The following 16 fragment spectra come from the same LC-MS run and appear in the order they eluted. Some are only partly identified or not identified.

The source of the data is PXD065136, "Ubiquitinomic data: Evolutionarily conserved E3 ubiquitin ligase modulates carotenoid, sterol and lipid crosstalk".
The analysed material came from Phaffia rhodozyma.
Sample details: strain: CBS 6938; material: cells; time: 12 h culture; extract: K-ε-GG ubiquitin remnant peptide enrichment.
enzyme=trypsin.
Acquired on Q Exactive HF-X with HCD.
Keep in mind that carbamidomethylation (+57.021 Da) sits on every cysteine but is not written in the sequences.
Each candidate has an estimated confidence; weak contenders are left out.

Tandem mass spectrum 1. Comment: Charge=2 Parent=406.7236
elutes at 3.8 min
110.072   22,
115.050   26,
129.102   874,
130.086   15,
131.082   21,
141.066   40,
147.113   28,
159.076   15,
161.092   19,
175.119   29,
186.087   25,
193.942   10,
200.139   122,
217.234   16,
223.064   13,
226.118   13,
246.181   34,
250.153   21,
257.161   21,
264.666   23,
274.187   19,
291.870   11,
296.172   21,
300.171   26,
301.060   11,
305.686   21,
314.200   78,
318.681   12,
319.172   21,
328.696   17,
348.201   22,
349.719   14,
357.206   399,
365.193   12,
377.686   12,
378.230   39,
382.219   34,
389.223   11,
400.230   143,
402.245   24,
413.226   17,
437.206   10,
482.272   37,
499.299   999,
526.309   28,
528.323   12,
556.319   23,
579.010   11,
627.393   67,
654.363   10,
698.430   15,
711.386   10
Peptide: TGQLTHR 0.90
Bond coverage: 5 of 6 | Organism: Phaffia rhodozyma
Interpreted peaks:
175.119: y1 +R
413.226: y3 +TH
526.309: y4 +L
654.363: y5 +Q
711.386: y6 +G
159.076: b2 +TG
318.681: y5-18^2+
319.172: y5-17^2+
141.066: b2-18
131.082: a2
110.072: immonium H
Probable second peptide in the scan: GGAKPQRV [z=2] - b2 115.050, b3 186.087, y2 274.187, y3 402.245, y4 499.299, y5 627.393, y6 698.430

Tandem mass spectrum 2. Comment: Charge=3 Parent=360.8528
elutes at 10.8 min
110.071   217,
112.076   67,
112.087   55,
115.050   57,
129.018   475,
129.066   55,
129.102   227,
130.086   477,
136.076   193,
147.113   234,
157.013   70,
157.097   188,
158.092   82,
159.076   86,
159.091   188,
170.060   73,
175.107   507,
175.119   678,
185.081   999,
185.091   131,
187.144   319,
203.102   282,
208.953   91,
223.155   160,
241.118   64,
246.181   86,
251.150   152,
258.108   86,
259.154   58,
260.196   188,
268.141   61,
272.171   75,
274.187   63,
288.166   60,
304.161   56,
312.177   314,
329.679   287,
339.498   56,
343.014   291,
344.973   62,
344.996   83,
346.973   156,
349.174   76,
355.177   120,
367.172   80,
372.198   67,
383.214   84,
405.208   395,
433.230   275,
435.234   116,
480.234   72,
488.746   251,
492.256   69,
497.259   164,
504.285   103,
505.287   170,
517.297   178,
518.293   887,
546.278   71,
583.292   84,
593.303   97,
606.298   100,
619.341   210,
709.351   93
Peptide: SQRPNWHR 0.99
Bond coverage: 6 of 7 | Organism: Phaffia rhodozyma
Interpreted peaks:
175.119: y1 +R
312.177: y2 +H
709.351: y5 +PNW
355.177: y5^2+
433.230: y6^2+ +R
497.259: y7^2+ +Q
372.198: b3 +SQR
583.292: b5 +PN
158.092: y1-17
241.118: y3-17^2+
488.746: y7-17^2+
110.071: immonium H
112.087: immonium R-17
159.091: immonium W

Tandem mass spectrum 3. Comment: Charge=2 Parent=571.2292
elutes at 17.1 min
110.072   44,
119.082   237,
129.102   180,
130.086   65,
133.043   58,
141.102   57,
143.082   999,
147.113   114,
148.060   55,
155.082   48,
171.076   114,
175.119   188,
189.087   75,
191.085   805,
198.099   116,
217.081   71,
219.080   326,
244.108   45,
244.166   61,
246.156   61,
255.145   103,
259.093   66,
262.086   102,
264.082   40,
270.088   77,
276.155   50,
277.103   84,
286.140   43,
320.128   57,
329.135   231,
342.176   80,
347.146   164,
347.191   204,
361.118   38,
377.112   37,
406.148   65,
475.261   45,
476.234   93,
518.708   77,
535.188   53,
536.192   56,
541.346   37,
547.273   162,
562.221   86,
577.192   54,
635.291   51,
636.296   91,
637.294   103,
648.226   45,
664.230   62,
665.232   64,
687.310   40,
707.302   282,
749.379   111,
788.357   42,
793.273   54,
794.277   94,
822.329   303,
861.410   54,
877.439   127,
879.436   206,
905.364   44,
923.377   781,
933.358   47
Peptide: SMTDCAEAEK 0.99
Bond coverage: 8 of 9 | Organism: Phaffia rhodozyma
Interpreted peaks:
147.113: y1 +K
276.155: y2 +E
347.191: y3 +A
476.234: y4 +E
547.273: y5 +A
707.302: y6 +C
822.329: y7 +D
923.377: y8 +T
219.080: b2 +SM
320.128: b3 +T
129.102: y1-18
130.086: y1-17
905.364: y8-18
518.708: y9-18^2+
191.085: a2
562.221: precursor-18^2+
189.087: int TD-28
217.081: int TD
361.118: int CAE
377.112: int TDC
133.043: immonium C(cam)

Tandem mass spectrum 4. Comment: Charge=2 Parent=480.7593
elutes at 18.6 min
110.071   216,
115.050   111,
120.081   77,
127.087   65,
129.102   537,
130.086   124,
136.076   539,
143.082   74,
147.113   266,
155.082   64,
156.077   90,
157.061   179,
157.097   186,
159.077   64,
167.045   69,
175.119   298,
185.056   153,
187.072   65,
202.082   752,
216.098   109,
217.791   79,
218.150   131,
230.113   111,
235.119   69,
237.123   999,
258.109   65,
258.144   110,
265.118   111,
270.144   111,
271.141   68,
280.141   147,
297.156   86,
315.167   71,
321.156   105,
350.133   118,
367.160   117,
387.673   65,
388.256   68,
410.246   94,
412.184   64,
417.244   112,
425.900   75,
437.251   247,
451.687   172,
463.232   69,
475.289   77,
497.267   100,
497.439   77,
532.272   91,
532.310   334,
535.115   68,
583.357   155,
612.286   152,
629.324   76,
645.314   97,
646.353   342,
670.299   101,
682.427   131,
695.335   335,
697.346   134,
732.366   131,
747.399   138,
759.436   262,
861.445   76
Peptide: SNLNGSGLAK 0.99
Bond coverage: 7 of 9 | Organism: Phaffia rhodozyma
Interpreted peaks:
147.113: y1 +K
218.150: y2 +A
388.256: y4 +GL
475.289: y5 +S
532.310: y6 +G
646.353: y7 +N
759.436: y8 +L
202.082: b2 +SN
315.167: b3 +L
129.102: y1-18
130.086: y1-17
258.144: y6-17^2+
629.324: y7-17
185.056: b2-17
297.156: b3-18
412.184: b4-17

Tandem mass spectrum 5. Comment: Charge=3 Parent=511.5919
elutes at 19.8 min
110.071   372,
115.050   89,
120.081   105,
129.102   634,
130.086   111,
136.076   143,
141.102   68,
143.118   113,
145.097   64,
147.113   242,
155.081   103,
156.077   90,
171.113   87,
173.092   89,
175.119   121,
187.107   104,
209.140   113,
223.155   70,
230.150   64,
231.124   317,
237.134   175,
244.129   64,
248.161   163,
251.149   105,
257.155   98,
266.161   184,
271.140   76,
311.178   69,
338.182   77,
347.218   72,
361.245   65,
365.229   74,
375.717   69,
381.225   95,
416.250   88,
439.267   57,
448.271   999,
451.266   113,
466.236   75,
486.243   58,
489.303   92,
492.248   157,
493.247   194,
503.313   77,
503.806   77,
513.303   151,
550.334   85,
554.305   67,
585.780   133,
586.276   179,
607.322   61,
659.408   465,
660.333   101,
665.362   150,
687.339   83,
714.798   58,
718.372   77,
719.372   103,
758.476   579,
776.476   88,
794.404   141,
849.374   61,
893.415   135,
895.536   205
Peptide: GGVNDAHKFPEPHK 0.90
Bond coverage: 5 of 13 | Organism: Phaffia rhodozyma
Interpreted peaks:
147.113: y1 +K
381.225: y3 +PH
607.322: y5 +PE
660.333: y11^2+
115.050: b2 +GG
129.102: y1-18
130.086: y1-17
493.247: y4-17
110.071: immonium H
120.081: immonium F
Probable second peptide in the scan: KHVGIGALTK [z=2] - y2 248.161, b2 266.161, y3 361.245, b3 365.229, y5 489.303, y7 659.408, y8 758.476, b8 776.476, y9 895.536

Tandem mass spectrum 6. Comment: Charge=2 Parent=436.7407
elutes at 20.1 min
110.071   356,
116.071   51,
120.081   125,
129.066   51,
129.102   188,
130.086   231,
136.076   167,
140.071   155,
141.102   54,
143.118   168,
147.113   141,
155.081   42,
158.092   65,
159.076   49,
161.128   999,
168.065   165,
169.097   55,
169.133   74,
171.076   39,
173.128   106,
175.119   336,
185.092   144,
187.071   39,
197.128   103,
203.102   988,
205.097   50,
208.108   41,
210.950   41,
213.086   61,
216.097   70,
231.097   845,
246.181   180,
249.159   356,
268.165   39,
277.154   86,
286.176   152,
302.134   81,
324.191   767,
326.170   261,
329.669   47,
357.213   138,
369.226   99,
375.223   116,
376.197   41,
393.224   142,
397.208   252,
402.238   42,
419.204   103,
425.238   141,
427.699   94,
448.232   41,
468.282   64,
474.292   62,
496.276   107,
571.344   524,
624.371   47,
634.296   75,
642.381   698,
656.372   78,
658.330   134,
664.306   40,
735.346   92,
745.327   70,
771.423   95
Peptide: TEAPVEVK 0.99
Bond coverage: 7 of 7 | Organism: Phaffia rhodozyma
Interpreted peaks:
147.113: y1 +K
246.181: y2 +V
375.223: y3 +E
474.292: y4 +V
571.344: y5 +P
286.176: y5^2+
642.381: y6 +A
771.423: y7 +E
231.097: b2 +TE
302.134: b3 +A
129.102: y1-18
130.086: y1-17
357.213: y3-18
624.371: y6-18
213.086: b2-18
203.102: a2
268.165: int APV
326.170: int PVE
397.208: int EAPV
425.238: int PVEV

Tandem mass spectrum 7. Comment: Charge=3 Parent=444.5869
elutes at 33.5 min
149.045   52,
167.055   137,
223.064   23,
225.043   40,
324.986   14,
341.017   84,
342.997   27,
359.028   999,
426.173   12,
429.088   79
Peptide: LIHSQKPFFSK 0.60 / none of these 0.40
Interpreted peaks: none made

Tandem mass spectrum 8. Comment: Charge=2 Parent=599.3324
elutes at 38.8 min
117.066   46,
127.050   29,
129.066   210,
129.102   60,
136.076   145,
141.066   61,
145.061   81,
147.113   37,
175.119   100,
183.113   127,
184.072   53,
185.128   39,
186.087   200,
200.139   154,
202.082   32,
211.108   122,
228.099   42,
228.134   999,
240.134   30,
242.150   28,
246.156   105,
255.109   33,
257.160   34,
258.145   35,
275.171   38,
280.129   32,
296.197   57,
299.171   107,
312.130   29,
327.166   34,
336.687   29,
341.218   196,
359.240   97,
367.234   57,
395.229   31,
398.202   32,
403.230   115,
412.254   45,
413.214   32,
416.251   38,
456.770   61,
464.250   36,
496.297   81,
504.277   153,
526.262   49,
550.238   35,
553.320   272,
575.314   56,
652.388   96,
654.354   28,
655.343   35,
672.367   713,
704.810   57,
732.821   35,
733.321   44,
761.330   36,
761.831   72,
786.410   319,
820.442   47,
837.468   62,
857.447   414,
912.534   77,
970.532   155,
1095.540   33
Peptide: LNIANPATGAQK 0.99
Bond coverage: 9 of 11 | Organism: Phaffia rhodozyma
Interpreted peaks:
147.113: y1 +K
275.171: y2 +Q
403.230: y4 +GA
504.277: y5 +T
575.314: y6 +A
672.367: y7 +P
336.687: y7^2+
786.410: y8 +N
857.447: y9 +A
970.532: y10 +I
228.134: b2 +LN
341.218: b3 +I
412.254: b4 +A
129.102: y1-18
257.160: y2-18
258.145: y2-17
654.354: y7-18
655.343: y7-17
211.108: b2-17
395.229: b4-17
200.139: a2
129.066: int GA
185.128: int IA
186.087: int AN
299.171: int NIA
327.166: int PATG
398.202: int PATGA
413.214: int NIAN
526.262: int PATGAQ

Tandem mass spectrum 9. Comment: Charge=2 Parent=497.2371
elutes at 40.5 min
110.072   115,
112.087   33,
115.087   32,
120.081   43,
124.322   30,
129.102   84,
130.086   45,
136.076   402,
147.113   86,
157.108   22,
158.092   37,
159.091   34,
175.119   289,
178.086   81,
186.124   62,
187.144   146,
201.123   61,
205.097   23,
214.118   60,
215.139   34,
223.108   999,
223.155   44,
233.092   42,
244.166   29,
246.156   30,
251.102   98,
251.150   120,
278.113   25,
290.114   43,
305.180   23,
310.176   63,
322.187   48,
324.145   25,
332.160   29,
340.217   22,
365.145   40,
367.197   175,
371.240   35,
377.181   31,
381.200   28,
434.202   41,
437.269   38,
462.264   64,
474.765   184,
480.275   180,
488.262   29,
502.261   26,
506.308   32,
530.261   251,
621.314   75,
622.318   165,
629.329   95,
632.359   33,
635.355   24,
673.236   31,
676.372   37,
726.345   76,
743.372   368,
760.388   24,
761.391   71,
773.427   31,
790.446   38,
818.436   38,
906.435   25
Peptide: SYNVYGYK 0.99
Bond coverage: 7 of 7 | Organism: Phaffia rhodozyma
Interpreted peaks:
147.113: y1 +K
310.176: y2 +Y
367.197: y3 +G
530.261: y4 +Y
629.329: y5 +V
743.372: y6 +N
906.435: y7 +Y
251.102: b2 +SY
365.145: b3 +N
129.102: y1-18
130.086: y1-17
726.345: y6-17
233.092: b2-18
223.108: a2
186.124: int NV-28
214.118: int NV
278.113: int YN
377.181: int YNV
434.202: int NVYG
136.076: immonium Y

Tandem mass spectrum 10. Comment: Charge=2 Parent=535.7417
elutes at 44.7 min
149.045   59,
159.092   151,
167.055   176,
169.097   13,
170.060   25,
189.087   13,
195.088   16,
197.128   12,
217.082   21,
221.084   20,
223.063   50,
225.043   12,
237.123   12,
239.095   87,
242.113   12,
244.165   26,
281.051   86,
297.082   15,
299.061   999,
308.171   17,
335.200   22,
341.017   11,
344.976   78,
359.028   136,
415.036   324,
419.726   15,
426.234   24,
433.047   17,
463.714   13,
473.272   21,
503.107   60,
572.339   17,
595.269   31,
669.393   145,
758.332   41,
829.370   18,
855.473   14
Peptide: SGPAYSAMMR 0.90
Bond coverage: 4 of 9 | Organism: Phaffia rhodozyma
Interpreted peaks:
595.269: y5
758.332: y6 +Y
829.370: y7 +A
463.714: y8^2+ +P
242.113: b3 +SGP
Probable second peptide in the scan: TDWPVTQPK [z=2] - b2 217.082, y2 244.165, y4 473.272, y5 572.339, y6 669.393, y7 855.473

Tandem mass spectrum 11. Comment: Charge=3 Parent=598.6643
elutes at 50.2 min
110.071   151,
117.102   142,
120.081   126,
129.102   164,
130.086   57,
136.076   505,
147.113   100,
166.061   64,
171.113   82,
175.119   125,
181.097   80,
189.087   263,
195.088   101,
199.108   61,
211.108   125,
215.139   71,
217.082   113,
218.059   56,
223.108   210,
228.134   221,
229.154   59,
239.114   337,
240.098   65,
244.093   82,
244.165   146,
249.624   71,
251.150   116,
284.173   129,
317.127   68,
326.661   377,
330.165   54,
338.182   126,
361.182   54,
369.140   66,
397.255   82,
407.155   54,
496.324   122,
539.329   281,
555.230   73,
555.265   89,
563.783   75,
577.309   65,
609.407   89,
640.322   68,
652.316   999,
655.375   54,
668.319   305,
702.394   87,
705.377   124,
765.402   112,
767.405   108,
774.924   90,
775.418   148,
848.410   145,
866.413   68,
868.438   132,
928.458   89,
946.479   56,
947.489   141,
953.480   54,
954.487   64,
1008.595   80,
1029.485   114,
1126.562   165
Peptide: VQQELDETK[GG]IVLHK 0.99
Bond coverage: 7 of 13 | Organism: Phaffia rhodozyma
Interpreted peaks:
147.113: y1 +K
284.173: y2 +H
397.255: y3 +L
496.324: y4 +V
609.407: y5 +I
655.375: y10^2+
228.134: b2 +VQ
129.102: y1-18
130.086: y1-17
774.924: y12-18^2+
775.418: y12-17^2+
211.108: b2-17
338.182: b3-18
110.071: immonium H
Probable second peptide in the scan: THVGCIPTYLPGHGER [z=3] - y1 175.119, b2 239.114, y3 361.182, b5 555.230, y5 555.265, y6 652.316, b6 668.319, y7 765.402, b8 866.413, y8 928.458, b9 1029.485, y10 1126.562

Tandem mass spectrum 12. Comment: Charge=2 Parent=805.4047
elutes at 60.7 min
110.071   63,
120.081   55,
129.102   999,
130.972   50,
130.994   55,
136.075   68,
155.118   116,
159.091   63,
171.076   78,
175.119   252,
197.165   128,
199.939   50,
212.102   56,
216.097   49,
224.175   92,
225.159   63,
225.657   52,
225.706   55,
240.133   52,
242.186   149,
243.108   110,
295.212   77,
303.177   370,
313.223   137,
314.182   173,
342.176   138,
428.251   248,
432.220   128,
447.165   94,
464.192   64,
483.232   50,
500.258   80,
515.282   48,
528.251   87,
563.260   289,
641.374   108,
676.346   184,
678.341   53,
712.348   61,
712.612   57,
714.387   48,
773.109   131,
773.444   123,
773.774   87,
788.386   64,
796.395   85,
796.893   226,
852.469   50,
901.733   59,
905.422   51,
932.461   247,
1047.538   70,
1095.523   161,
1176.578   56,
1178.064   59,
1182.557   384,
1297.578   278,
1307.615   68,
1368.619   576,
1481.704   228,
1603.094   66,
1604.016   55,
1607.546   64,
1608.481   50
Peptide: KLADSYQQIMEQR 0.99
Bond coverage: 11 of 12 | Organism: Phaffia rhodozyma
Interpreted peaks:
175.119: y1 +R
303.177: y2 +Q
432.220: y3 +E
563.260: y4 +M
676.346: y5 +I
932.461: y7 +QQ
1095.523: y8 +Y
1182.557: y9 +S
1297.578: y10 +D
1368.619: y11 +A
1481.704: y12 +L
242.186: b2 +KL
313.223: b3 +A
428.251: b4 +D
515.282: b5 +S
678.341: b6 +Y
1047.538: b9 +QQI
224.175: b2-18
225.159: b2-17
295.212: b3-18
788.386: b7-18
796.395: precursor-18^2+
796.893: precursor-17^2+
136.075: immonium Y

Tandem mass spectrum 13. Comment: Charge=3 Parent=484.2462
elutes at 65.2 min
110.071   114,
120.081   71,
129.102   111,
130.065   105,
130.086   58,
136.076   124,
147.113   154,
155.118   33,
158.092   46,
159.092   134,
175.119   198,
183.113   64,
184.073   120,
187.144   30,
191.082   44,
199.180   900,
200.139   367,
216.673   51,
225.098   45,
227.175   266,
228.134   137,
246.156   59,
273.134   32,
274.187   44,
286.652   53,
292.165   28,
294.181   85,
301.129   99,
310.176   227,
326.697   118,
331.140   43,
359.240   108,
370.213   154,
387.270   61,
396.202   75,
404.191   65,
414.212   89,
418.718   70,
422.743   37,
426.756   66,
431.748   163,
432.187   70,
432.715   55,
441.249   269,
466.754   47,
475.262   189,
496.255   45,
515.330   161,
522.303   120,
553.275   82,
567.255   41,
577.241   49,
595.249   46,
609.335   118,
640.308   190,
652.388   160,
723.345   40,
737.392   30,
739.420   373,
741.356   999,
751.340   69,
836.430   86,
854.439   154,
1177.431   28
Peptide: HYLWNQSYIAR 0.99
Bond coverage: 8 of 10 | Organism: Phaffia rhodozyma
Interpreted peaks:
175.119: y1 +R
246.156: y2 +A
359.240: y3 +I
522.303: y4 +Y
609.335: y5 +S
737.392: y6 +Q
301.129: b2 +HY
414.212: b3 +L
158.092: y1-17
396.202: b3-18
273.134: a2
110.071: immonium H
136.076: immonium Y
159.092: immonium W
Probable second peptide in the scan: LLTSGWYK [z=2] - y1 147.113, b2 227.175, y2 310.176, y3 496.255, y4 553.275, y5 640.308, y6 741.356, y7 854.439

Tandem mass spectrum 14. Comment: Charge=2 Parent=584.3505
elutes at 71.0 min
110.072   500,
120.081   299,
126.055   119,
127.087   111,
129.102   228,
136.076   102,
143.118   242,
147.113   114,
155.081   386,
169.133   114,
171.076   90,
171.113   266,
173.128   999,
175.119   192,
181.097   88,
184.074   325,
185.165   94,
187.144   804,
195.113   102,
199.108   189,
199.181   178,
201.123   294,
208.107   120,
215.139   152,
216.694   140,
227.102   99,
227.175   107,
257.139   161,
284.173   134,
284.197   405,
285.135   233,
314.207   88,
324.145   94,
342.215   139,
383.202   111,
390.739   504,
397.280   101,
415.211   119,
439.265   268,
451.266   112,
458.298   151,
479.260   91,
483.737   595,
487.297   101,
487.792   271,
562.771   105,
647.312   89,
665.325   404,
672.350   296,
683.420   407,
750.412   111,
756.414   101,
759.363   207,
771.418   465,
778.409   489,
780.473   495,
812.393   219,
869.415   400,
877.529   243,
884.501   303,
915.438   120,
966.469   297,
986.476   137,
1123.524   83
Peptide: GIIIVSAVMHK 0.99
Bond coverage: 7 of 10 | Organism: Phaffia rhodozyma
Interpreted peaks:
147.113: y1 +K
284.173: y2 +H
415.211: y3 +M
672.350: y6 +SAV
771.418: y7 +V
884.501: y8 +I
171.113: b2 +GI
284.197: b3 +I
397.280: b4 +I
129.102: y1-18
143.118: a2
110.072: immonium H

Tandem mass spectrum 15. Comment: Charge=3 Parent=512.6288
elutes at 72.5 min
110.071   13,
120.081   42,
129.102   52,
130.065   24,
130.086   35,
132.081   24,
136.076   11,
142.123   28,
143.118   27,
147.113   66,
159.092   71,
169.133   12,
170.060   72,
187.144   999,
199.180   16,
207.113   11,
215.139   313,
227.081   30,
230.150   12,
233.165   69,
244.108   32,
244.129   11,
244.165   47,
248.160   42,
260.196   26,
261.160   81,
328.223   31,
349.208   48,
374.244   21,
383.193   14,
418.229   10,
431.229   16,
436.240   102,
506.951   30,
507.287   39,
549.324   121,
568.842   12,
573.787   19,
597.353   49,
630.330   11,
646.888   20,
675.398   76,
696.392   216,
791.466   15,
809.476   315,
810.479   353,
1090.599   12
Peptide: WGVGPVRPEQGLLK 0.99
Bond coverage: 7 of 13 | Organism: Phaffia rhodozyma
Interpreted peaks:
147.113: y1 +K
260.196: y2 +L
187.144: y3^2+ +L
568.842: y10^2+
597.353: y11^2+ +G
646.888: y12^2+ +V
675.398: y13^2+ +G
244.108: b2 +WG
129.102: y1-18
130.086: y1-17
573.787: b11-17^2+
630.330: b12-17^2+
506.951: precursor-17^3+
159.092: immonium W
507.287: precursor-17^3+ iso1
Probable second peptide in the scan: TIIFLSTTK [z=2] - b2 215.139, y2 248.160, b3 328.223, y3 349.208, y4 436.240, y5 549.324, y6 696.392, y7 809.476

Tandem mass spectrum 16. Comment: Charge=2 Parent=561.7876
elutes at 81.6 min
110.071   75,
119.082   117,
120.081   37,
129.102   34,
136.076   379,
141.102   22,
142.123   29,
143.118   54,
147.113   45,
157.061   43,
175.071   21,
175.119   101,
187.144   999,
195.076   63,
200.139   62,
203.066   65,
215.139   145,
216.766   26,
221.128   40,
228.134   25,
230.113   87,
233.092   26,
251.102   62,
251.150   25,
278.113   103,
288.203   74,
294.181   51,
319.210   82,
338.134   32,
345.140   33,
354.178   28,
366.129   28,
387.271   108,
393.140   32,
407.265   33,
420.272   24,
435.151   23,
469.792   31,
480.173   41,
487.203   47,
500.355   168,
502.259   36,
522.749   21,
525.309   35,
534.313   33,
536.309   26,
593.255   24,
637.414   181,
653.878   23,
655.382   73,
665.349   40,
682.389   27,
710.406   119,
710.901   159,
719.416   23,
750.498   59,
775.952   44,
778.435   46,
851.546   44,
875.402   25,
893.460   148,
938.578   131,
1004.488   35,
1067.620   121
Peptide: TQDLEELFK 0.90
Bond coverage: 7 of 8 | Organism: Phaffia rhodozyma
Interpreted peaks:
147.113: y1 +K
294.181: y2 +F
407.265: y3 +L
536.309: y4 +E
665.349: y5 +E
778.435: y6 +L
893.460: y7 +D
230.113: b2 +TQ
345.140: b3 +D
129.102: y1-18
1004.488: y8-17
502.259: y8-18^2+
120.081: immonium F